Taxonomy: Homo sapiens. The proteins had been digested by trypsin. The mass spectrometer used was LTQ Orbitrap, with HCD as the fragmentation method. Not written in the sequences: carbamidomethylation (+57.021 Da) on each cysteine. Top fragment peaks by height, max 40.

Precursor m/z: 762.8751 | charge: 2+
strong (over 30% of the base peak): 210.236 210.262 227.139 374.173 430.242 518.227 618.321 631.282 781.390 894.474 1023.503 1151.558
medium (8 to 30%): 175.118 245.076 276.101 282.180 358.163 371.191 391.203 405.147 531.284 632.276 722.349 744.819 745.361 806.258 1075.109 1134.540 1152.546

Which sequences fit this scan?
{"[+42.0106]-ALM[+15.9949]QELYSTPASR": "99%"}

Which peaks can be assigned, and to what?
y1 175.118
b2 227.139
internal-M[+15.9949]Q 276.101
internal-QEL 371.191
b3 374.173
y7^2+ 391.203
internal-M[+15.9949]QE 405.147
y4 430.242
internal-LM[+15.9949]QE 518.227
y5 531.284
y6 618.321
b5 631.282
y7 781.390
y8 894.474
y9 1023.503
y10-NH3 1134.540
y10 1151.558

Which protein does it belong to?
2'-5'-oligoadenylate synthase-like protein (OASL, Q15646), residues 2 to 14.

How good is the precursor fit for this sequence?
We calculate m/z 762.8718, so the error is +4.4 ppm.